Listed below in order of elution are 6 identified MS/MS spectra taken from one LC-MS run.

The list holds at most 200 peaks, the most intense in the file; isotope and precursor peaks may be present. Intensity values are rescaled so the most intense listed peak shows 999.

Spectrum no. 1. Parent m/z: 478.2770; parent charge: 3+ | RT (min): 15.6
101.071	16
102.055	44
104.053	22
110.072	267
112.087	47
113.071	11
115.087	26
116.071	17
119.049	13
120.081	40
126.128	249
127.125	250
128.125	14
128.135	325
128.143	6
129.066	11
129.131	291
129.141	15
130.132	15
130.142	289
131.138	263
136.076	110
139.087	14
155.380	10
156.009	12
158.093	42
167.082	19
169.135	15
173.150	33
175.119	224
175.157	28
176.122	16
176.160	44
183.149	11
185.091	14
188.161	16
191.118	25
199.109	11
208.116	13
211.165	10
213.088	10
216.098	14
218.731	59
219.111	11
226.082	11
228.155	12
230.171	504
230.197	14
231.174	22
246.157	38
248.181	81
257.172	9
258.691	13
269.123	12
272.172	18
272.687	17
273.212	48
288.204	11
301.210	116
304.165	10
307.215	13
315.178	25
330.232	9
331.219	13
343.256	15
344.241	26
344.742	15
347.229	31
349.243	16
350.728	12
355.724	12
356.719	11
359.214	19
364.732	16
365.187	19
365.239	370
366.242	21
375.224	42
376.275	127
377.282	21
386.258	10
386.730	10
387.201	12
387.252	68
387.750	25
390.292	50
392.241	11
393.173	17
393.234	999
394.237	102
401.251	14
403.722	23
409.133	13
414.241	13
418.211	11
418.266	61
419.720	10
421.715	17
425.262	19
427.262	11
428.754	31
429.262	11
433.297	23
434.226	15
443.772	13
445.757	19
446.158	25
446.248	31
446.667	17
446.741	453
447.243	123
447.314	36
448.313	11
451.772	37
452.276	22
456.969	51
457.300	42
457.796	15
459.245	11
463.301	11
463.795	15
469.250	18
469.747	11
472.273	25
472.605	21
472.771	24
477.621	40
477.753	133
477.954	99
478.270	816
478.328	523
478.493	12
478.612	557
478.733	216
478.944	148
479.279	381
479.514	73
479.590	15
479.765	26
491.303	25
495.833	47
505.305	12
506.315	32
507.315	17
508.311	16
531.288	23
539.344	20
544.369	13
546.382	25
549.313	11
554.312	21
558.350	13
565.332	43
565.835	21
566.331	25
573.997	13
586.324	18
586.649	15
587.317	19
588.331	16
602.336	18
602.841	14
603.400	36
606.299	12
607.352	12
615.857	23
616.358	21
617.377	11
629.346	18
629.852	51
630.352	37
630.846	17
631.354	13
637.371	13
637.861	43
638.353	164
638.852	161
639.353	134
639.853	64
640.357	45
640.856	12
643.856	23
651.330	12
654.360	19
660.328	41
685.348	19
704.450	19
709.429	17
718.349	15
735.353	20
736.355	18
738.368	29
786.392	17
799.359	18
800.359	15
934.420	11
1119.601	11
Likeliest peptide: (+229.16)-AK(+229.16)DELNER
Estimated probability: 0.90
Annotated peaks: 102.055 (Imm-E) | 112.087 (Imm-R-NH3) | 126.128 (reporter ion) | 127.125 (reporter ion) | 128.125 (reporter ion) | 128.135 (reporter ion) | 128.143 (reporter ion) | 129.131 (reporter ion) | 129.141 (reporter ion) | 130.132 (reporter ion) | 130.142 (reporter ion) | 131.138 (reporter ion) | 158.093 (y1-NH3) | 175.119 (y1) | 176.122 (y1 13C) | 230.171 (tag ion) | 231.174 (tag ion 13C) | 273.212 (a1) | 301.210 (b1) | 304.165 (y2) | 387.252 (b3++) | 387.750 (b3++ 13C) | 418.211 (y3) | 451.772 (b4++) | 452.276 (b4++ 13C) | 472.273 (precursor-H2O+++) | 472.605 (precursor-H2O+++ 13C) | 508.311 (b5++) | 531.288 (y4) | 565.332 (b6++) | 565.835 (b6++ 13C) | 629.852 (b7++) | 630.352 (b7++ 13C) | 660.328 (y5)

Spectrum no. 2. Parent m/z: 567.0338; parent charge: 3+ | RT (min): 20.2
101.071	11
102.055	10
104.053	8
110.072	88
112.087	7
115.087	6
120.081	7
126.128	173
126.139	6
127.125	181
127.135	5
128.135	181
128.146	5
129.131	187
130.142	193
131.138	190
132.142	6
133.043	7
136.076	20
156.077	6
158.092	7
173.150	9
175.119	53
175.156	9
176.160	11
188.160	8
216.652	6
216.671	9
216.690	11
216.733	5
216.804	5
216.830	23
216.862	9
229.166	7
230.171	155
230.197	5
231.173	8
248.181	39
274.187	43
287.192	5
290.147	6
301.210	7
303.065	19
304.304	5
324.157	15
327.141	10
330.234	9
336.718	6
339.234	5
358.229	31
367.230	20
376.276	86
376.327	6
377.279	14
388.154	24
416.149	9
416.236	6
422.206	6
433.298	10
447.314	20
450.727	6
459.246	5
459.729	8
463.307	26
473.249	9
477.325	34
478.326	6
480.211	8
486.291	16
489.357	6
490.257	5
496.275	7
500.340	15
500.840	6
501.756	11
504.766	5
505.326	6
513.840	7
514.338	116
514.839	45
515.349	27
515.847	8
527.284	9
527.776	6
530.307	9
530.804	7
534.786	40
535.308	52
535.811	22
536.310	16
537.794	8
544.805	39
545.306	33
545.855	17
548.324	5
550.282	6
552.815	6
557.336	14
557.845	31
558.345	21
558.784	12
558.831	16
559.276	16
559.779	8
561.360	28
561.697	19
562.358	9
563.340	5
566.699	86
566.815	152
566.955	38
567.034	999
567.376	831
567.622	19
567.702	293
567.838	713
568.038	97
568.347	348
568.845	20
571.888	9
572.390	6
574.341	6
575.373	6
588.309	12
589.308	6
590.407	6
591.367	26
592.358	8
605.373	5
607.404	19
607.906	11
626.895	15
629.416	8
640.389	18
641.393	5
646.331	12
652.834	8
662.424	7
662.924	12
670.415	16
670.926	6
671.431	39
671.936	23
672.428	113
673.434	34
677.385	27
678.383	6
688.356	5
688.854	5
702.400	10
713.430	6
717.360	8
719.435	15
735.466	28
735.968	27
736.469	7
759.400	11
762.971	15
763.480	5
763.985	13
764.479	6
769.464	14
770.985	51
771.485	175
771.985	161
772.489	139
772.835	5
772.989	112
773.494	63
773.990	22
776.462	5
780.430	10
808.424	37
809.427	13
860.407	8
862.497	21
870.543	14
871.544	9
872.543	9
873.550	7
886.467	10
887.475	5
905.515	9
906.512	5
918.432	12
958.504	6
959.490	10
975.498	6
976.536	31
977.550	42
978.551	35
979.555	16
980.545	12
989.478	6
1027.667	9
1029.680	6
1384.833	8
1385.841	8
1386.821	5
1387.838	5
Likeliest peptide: (+229.16)-QQALK(+229.16)PQAK(+229.16)
Estimated probability: 0.99
Annotated peaks: 101.071 (Imm-Q) | 126.128 (reporter ion) | 127.125 (reporter ion) | 127.135 (reporter ion) | 128.135 (reporter ion) | 129.131 (reporter ion) | 130.142 (reporter ion) | 131.138 (reporter ion) | 132.142 (reporter ion 13C) | 230.171 (tag ion) | 231.173 (tag ion 13C) | 330.234 (a1) | 336.718 (y4++) | 358.229 (b1) | 376.276 (y1) | 377.279 (y1 13C) | 447.314 (y2) | 486.291 (b2) | 505.326 (b5-H2O++) | 514.338 (b5++) | 514.839 (b5++ 13C) | 515.349 (y5++) | 515.847 (y5++ 13C) | 557.336 (b3) | 561.360 (precursor-NH3+++) | 561.697 (precursor-NH3+++ 13C) | 567.034 (precursor+++) | 571.888 (y6++) | 572.390 (y6++ 13C) | 575.373 (y3) | 607.404 (y7++) | 607.906 (y7++ 13C) | 626.895 (b7++) | 662.424 (b8++) | 662.924 (y8-NH3++) | 670.415 (b4) | 671.431 (y8++) | 671.936 (y8++ 13C) | 672.428 (y4) | 673.434 (y4 13C) | 1027.667 (b5) | 1029.680 (y5)
Another precursor seems to contribute: (+229.16)-EESAASGGAAYTK(+229.16) (3+), giving 477.325 (y2) | 640.389 (y3) | 646.331 (b4) | 717.360 (b5) | 989.478 (b9)

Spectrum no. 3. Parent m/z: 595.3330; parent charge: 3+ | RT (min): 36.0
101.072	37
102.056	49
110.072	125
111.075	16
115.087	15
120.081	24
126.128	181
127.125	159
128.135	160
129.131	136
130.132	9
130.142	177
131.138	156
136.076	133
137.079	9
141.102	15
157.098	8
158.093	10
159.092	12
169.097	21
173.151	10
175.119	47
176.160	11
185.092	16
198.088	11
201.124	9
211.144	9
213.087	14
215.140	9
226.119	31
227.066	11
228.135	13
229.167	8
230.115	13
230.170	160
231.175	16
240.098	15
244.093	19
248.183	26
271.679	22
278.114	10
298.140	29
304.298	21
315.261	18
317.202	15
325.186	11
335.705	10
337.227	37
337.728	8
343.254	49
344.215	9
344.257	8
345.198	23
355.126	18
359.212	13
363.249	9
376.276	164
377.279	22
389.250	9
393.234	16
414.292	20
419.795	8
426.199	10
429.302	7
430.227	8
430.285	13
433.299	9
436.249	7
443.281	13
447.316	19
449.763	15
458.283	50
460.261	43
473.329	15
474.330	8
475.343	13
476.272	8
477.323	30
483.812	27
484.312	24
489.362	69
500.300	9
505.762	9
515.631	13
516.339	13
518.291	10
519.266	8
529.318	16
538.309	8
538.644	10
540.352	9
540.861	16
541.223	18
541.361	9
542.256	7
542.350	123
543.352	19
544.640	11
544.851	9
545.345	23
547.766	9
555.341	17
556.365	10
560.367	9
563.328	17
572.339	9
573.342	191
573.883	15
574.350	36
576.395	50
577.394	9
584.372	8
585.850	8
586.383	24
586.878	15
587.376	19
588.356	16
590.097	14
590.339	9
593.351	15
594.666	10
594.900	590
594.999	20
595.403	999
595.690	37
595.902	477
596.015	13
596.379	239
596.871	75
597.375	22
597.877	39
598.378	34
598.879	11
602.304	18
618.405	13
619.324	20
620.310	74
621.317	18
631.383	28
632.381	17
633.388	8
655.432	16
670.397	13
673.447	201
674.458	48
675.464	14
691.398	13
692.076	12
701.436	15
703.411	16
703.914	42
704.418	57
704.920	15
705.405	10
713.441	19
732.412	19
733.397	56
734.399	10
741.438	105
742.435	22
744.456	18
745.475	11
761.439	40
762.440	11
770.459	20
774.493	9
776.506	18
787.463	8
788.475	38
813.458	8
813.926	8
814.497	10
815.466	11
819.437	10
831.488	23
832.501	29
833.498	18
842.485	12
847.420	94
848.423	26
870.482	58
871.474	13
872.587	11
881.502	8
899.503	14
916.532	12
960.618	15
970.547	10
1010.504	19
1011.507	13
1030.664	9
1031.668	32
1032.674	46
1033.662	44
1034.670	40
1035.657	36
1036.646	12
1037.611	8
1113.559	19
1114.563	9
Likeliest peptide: (+229.16)-DSSTINYTPSLK(+229.16)
Estimated probability: 0.99
Annotated peaks: 126.128 (reporter ion) | 127.125 (reporter ion) | 128.135 (reporter ion) | 129.131 (reporter ion) | 130.132 (reporter ion) | 130.142 (reporter ion) | 131.138 (reporter ion) | 136.076 (Imm-Y) | 137.079 (Imm-Y 13C) | 230.170 (tag ion) | 231.175 (tag ion 13C) | 317.202 (a1) | 337.227 (y4++) | 337.728 (y4++ 13C) | 345.198 (b1) | 376.276 (y1) | 377.279 (y1 13C) | 489.362 (y2) | 519.266 (b3) | 576.395 (y3) | 577.394 (y3 13C) | 602.304 (b4-H2O) | 620.310 (b4) | 621.317 (b4 13C) | 655.432 (y4-H2O) | 673.447 (y4) | 705.405 (a5) | 733.397 (b5) | 734.399 (b5 13C) | 774.493 (y5) | 1010.504 (b7) | 1011.507 (b7 13C)

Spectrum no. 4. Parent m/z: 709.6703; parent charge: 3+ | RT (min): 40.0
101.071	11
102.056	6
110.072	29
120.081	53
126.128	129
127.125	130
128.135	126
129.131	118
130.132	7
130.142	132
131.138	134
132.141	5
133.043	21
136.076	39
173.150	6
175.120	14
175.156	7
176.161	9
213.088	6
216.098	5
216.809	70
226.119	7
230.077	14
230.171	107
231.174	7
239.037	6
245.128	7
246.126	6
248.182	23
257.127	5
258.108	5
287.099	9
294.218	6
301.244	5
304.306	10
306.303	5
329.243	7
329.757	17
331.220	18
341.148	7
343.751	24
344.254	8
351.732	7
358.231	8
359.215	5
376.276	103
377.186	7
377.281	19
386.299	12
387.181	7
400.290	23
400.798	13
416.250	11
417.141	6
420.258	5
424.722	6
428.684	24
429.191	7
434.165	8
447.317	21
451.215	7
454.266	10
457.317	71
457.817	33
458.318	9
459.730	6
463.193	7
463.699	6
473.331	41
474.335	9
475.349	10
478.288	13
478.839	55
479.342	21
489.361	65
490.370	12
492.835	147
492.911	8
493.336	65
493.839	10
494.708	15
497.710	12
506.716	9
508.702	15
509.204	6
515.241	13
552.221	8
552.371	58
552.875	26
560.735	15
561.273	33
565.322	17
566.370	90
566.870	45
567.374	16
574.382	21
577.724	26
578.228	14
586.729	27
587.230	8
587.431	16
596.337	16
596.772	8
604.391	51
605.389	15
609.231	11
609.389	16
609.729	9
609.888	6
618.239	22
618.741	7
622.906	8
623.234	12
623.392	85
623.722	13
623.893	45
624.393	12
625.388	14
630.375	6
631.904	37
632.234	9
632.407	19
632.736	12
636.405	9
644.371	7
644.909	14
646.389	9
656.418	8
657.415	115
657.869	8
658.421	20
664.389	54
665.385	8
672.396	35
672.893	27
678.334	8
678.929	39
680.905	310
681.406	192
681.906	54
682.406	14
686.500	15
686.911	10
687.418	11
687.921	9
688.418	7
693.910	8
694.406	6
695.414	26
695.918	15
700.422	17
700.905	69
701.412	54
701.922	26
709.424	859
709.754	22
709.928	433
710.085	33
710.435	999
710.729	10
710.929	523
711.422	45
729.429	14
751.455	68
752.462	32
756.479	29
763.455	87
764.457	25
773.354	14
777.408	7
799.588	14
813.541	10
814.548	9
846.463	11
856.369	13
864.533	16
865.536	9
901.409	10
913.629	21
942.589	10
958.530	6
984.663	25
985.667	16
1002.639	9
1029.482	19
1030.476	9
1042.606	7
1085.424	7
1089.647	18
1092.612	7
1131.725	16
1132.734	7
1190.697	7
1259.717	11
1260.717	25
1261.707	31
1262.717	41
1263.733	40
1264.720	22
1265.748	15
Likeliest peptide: (+229.16)-SHDGDDC(+57.02)SC(+57.02)LFDLK(+229.16)
Estimated probability: 0.90
Annotated peaks: 110.072 (Imm-H) | 120.081 (Imm-F) | 126.128 (reporter ion) | 127.125 (reporter ion) | 128.135 (reporter ion) | 129.131 (reporter ion) | 130.132 (reporter ion) | 130.142 (reporter ion) | 131.138 (reporter ion) | 132.141 (reporter ion 13C) | 133.043 (Imm-C(cam)) | 230.171 (tag ion) | 231.174 (tag ion 13C) | 376.276 (y1) | 377.281 (y1 13C) | 428.684 (b6++) | 454.266 (b2) | 489.361 (y2) | 508.702 (b7++) | 509.204 (b7++ 13C) | 552.221 (b8++) | 604.391 (y3) | 605.389 (y3 13C) | 623.234 (b9-H2O++) | 751.455 (y4) | 752.462 (y4 13C) | 856.369 (b6) | 864.533 (y5) | 865.536 (y5 13C) | 1085.424 (b8-H2O)

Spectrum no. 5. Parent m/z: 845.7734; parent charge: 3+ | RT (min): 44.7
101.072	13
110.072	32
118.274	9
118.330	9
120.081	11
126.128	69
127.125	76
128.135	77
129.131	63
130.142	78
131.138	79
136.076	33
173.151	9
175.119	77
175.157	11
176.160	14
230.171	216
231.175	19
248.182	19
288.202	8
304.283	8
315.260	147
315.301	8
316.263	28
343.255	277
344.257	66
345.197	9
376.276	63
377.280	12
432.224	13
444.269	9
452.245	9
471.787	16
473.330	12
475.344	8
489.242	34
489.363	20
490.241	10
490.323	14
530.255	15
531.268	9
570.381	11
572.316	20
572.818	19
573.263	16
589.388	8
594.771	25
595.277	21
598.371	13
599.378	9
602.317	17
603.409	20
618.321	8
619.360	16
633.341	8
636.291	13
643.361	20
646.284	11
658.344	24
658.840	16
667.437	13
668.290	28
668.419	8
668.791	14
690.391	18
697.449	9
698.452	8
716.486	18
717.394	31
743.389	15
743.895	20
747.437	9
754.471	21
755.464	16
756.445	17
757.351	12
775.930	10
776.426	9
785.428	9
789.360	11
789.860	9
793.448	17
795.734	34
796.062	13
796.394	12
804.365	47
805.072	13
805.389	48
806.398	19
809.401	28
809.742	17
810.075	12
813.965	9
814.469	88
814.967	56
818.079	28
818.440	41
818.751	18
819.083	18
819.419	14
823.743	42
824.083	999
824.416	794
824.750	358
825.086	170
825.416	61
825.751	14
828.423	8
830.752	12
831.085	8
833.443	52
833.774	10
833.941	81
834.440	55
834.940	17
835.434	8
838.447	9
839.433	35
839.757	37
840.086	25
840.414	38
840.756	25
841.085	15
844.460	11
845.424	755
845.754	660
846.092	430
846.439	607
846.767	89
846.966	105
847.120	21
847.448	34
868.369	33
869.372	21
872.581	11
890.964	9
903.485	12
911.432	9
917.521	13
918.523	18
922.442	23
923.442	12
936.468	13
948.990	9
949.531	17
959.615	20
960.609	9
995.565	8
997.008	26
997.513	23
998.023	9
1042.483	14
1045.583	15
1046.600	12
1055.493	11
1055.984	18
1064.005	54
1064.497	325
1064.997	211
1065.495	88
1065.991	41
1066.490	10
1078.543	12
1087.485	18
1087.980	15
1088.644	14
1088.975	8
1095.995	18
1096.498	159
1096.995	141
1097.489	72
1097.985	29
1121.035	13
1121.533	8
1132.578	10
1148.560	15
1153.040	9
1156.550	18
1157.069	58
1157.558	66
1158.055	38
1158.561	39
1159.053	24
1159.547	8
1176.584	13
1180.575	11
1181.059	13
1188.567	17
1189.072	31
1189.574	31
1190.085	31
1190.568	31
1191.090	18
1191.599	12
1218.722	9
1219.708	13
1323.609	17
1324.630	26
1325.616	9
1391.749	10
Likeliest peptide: (+229.16)-NIADLM(+15.99)TQAGVEELDAENK(+229.16)
Estimated probability: 0.90
Annotated peaks: 101.072 (Imm-Q) | 126.128 (reporter ion) | 127.125 (reporter ion) | 128.135 (reporter ion) | 129.131 (reporter ion) | 130.142 (reporter ion) | 131.138 (reporter ion) | 230.171 (tag ion) | 231.175 (tag ion 13C) | 376.276 (y1) | 377.280 (y1 13C) | 490.323 (y2) | 619.360 (y3) | 643.361 (b4) | 658.344 (y10-NH3++) | 658.840 (y10-NH3++ 13C) | 690.391 (y4) | 756.445 (b5) | 839.757 (precursor-H2O+++) | 840.086 (precursor-H2O+++ 13C) | 840.414 (precursor-H2O+++ 13C2) | 840.756 (precursor-H2O+++ 13C3) | 903.485 (b6) | 918.523 (y6) | 1132.578 (b8) | 1176.584 (y8)

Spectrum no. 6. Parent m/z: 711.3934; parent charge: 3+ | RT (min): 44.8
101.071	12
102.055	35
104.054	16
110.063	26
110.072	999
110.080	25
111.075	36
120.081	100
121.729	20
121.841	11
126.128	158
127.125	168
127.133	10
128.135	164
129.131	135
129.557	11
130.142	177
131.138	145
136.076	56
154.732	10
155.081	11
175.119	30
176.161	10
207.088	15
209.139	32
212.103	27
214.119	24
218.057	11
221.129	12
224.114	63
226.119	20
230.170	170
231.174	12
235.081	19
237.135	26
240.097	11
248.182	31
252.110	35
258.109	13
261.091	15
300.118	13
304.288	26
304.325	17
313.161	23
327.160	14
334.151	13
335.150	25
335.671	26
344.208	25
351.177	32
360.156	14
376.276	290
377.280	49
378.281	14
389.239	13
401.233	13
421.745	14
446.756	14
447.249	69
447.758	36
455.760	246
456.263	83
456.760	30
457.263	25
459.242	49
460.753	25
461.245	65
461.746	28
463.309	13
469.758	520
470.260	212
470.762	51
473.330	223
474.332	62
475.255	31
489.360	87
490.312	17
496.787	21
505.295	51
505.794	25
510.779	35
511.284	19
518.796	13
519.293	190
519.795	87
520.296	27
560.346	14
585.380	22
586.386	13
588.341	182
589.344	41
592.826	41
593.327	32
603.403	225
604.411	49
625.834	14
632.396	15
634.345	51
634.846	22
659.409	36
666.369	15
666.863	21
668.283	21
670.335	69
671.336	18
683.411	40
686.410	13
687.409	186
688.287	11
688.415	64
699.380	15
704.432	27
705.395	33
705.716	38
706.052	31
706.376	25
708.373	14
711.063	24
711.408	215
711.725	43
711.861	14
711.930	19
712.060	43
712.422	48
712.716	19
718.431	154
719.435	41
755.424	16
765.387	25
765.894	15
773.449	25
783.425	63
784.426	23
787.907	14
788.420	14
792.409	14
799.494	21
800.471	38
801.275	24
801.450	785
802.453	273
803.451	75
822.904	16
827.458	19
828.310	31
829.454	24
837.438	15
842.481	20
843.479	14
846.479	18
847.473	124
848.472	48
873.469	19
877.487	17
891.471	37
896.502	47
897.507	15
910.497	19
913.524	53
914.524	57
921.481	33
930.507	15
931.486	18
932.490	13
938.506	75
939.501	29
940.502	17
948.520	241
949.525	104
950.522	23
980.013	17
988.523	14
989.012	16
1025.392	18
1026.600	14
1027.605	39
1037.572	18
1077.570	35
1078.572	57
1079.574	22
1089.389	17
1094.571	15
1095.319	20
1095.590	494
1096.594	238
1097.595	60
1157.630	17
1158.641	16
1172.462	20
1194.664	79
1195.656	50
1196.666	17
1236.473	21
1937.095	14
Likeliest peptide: (+229.16)-GMGLVNHVFTEDNLK(+229.16)
Estimated probability: 0.99
Annotated peaks: 102.055 (Imm-E) | 104.054 (Imm-M) | 110.072 (Imm-H) | 111.075 (Imm-H 13C) | 120.081 (Imm-F) | 126.128 (reporter ion) | 127.125 (reporter ion) | 127.133 (reporter ion) | 128.135 (reporter ion) | 129.131 (reporter ion) | 130.142 (reporter ion) | 131.138 (reporter ion) | 209.139 (int(HV-CO)) | 214.119 (int(VN)) | 224.114 (int(NH-CO)) | 230.170 (tag ion) | 231.174 (tag ion 13C) | 237.135 (int(HV)) | 252.110 (int(NH)) | 351.177 (int(VNH)) | 376.276 (y1) | 377.280 (y1 13C) | 378.281 (y1 13C2) | 460.753 (b7-H2O++) | 461.245 (b7-NH3++) | 461.746 (b7-NH3++ 13C) | 469.758 (b7++) | 470.260 (b7++ 13C) | 470.762 (b7++ 13C2) | 475.255 (b3) | 489.360 (y2) | 510.779 (b8-NH3++) | 511.284 (b8-NH3++ 13C) | 519.293 (b8++) | 519.795 (b8++ 13C) | 520.296 (b8++ 13C2) | 560.346 (a4) | 588.341 (b4) | 589.344 (b4 13C) | 592.826 (b9++) | 593.327 (b9++ 13C) | 603.403 (y3) | 604.411 (y3 13C) | 634.345 (b10-H2O++) | 634.846 (b10-H2O++ 13C) | 659.409 (a5) | 666.369 (y9++) | 687.409 (b5) | 688.415 (b5 13C) | 705.395 (precursor-H2O+++) | 705.716 (precursor-NH3+++) | 706.052 (precursor-NH3+++ 13C) | 718.431 (y4) | 719.435 (y4 13C) | 765.387 (b12++) | 765.894 (b12++ 13C) | 801.450 (b6) | 802.453 (b6 13C) | 803.451 (b6 13C2) | 829.454 (y12++) | 847.473 (y5) | 848.472 (y5 13C) | 921.481 (b7-NH3) | 930.507 (y6-H2O) | 931.486 (y6-NH3) | 932.490 (y6-NH3 13C) | 938.506 (b7) | 939.501 (b7 13C) | 940.502 (b7 13C2) | 948.520 (y6) | 949.525 (y6 13C) | 950.522 (y6 13C2) | 1037.572 (b8) | 1077.570 (y7-H2O) | 1078.572 (y7-NH3) | 1079.574 (y7-NH3 13C) | 1095.590 (y7) | 1096.594 (y7 13C) | 1097.595 (y7 13C2) | 1194.664 (y8)

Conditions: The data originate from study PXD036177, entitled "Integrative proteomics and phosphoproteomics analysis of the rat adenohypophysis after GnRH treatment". Sample organism: Rattus norvegicus. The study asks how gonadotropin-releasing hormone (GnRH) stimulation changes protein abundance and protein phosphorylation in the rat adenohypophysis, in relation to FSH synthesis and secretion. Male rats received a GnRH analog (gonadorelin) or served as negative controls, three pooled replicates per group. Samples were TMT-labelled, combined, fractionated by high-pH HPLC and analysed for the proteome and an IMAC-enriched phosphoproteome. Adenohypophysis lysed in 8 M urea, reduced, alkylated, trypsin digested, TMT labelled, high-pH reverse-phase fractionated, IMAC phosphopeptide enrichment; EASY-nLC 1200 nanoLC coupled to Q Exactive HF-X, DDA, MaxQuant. The peptides result from digestion with trypsin. Spectra were acquired by HCD fragmentation.